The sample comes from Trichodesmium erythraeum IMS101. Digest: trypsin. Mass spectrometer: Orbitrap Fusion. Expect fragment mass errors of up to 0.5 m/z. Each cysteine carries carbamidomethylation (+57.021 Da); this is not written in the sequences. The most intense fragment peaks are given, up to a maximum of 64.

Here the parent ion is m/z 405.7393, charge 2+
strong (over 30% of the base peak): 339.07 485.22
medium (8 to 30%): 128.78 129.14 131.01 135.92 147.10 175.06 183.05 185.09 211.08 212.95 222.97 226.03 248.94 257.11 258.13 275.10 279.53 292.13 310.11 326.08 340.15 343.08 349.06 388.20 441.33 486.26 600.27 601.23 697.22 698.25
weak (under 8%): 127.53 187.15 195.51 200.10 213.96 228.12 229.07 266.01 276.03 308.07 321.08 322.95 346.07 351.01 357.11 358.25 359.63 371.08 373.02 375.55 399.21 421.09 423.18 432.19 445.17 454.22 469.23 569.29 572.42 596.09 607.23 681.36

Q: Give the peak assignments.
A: y1+ (147.10); y2+ (275.10); y3+ (388.20); y4+ (485.22); y5+ (600.27); y6+ (697.22); b2+ (211.08); b3+ (326.08); b4+ (423.18); y2-H2O+ (257.11); b3-H2O+ (308.07); a2+ (183.05); y4+ 13C (486.26); y5+ 13C (601.23)

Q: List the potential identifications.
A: LPDPLQK, probability 99%